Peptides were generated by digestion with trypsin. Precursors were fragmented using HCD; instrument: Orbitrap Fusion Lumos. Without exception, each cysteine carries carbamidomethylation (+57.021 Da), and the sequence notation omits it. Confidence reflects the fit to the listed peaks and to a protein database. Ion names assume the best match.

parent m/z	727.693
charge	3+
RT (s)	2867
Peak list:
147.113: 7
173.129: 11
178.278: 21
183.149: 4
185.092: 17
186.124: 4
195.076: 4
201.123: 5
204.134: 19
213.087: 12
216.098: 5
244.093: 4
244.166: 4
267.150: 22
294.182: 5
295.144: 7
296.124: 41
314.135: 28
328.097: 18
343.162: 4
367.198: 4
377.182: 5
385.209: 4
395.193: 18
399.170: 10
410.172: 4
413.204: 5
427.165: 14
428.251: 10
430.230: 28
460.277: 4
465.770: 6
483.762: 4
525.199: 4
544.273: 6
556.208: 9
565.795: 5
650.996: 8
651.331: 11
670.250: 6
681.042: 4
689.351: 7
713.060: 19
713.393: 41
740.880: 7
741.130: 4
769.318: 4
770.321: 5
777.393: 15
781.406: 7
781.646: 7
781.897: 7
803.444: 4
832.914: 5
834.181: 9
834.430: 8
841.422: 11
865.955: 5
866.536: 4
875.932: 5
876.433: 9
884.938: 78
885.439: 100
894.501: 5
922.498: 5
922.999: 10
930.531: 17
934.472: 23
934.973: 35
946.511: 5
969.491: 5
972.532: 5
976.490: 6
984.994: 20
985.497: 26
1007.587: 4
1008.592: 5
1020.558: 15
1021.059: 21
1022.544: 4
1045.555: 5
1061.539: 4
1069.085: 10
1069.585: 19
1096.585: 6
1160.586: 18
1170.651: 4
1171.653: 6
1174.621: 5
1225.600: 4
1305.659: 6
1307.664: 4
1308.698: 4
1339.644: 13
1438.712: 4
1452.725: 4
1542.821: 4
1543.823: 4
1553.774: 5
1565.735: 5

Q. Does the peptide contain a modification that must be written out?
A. Nope.

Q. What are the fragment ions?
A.
- y1, 147.113
- y2, 204.134
- y4, 430.230
- y5, 544.273
- y8, 946.511
- y9, 1061.539
- y10, 1174.621
- y11, 1305.659
- y12, 1452.725
- y13, 1553.774
- y13^2, 777.393
- y14^2, 841.422
- y15^2, 884.938
- y16^2, 934.472
- y17^2, 984.994
- y18^3, 689.351
- b2, 213.087
- b3, 314.135
- b4, 413.204
- b15^2, 876.433
- y2-18, 186.124
- y14-17^2, 832.914
- y15-18^2, 875.932
- y17-17^2, 976.490
- b2-18, 195.076
- b3-18, 296.124
- b4-18, 395.193
- a2, 185.092
- a4, 385.209
- internal-QTF, 377.182
- y15^2 isotope, 885.439
- y16^2 isotope, 934.973
- y17^2 isotope, 985.497

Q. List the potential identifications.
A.
* DPTVSQTFMLDRVFNPEGK - 0.99